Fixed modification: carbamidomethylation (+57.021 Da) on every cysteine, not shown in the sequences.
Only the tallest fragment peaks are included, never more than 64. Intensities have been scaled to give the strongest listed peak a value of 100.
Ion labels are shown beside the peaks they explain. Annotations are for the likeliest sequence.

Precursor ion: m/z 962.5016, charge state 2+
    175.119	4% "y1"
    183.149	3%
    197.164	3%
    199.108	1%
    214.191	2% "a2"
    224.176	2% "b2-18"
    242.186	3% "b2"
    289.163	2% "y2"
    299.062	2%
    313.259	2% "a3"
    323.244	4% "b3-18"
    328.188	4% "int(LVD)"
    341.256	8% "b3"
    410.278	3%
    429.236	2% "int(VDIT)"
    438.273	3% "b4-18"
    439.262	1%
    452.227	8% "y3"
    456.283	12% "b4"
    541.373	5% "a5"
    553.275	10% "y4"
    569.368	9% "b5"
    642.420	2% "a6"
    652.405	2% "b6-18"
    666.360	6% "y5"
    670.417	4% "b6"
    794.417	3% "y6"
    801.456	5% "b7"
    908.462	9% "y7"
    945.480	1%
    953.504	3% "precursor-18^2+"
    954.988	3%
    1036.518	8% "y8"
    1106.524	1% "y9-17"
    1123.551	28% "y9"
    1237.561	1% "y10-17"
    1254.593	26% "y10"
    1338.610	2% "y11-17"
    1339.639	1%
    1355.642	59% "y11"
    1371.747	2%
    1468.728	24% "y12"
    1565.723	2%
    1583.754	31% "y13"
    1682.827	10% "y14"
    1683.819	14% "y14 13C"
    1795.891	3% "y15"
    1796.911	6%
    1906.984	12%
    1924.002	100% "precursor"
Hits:
1) KLVDITMSQNQLTYNR 50%
2) KLVDITMSQNQITYNR 50%
Leucine and isoleucine cannot be told apart here.
Measured neutral mass: 1922.989 Da

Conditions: The sample originates from Enterobacter cloacae. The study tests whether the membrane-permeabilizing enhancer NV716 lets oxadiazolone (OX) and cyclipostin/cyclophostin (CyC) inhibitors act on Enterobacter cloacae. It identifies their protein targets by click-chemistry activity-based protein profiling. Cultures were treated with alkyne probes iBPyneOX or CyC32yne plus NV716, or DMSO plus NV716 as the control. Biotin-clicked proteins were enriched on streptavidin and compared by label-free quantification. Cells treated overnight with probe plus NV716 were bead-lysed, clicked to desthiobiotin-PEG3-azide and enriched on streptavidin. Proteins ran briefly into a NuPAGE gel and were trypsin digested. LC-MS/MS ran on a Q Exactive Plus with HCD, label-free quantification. Sample details: strain: ATCC 23355; material: cell lysate; extract: streptavidin enrichment of click-labelled proteins. Enzyme: trypsin. Recorded on Q Exactive Plus. The software merged each recognised isotope cluster into one peak at charge 1.